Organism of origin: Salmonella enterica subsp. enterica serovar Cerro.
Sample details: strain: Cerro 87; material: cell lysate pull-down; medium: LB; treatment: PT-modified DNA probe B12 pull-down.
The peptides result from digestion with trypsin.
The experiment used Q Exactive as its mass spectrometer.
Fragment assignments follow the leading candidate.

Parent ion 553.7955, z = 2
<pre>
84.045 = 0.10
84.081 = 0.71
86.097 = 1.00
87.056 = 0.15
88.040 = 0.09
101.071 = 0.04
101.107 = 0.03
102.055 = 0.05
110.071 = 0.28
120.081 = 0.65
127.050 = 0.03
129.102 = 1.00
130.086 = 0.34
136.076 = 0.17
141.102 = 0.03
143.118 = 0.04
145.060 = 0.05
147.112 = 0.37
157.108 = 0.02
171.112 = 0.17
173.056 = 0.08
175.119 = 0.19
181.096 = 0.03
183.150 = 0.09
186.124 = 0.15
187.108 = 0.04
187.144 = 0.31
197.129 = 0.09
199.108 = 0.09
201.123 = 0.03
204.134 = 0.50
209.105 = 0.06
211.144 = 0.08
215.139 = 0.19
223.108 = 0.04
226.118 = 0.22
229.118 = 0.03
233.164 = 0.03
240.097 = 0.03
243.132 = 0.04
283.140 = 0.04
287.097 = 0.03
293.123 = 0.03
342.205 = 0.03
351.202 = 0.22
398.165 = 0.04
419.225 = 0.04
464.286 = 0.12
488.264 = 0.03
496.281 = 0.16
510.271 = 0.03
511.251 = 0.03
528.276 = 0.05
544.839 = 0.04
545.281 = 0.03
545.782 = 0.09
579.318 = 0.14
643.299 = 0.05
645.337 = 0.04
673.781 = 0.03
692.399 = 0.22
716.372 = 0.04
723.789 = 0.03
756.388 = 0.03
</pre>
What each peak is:
147.112,y_1 +K
204.134,y_2 +G
351.202,y_3 +F
464.286,y_4 +L
579.318,y_5 +D
692.399,y_6 +L
496.281,y_9 2+ +GNK
173.056,b_2 +DG
287.097,b_3 +N
528.276,b_5 +KL
643.299,b_6 +D
756.388,b_7 +L
129.102,y_1-H2O
130.086,y_1-NH3
186.124,y_2-H2O
187.108,y_2-NH3
398.165,b_4-NH3
510.271,b_5-H2O
511.251,b_5-NH3
88.040,a_1
145.060,a_2
545.281,prec-NH3 2+
201.123,internal-LD-CO
229.118,internal-LD
84.081,imm. K-NH3
86.097,imm. L/I
87.056,imm. N
101.107,imm. K
120.081,imm. F
Candidate sequences:
1) DGNKLDLFGK | almost certain, 99%
Precursor error: -0.3 ppm
Bonds covered: 9 of 9
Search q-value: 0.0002
Measured neutral mass: 1105.576 Da
Order taken from the database: none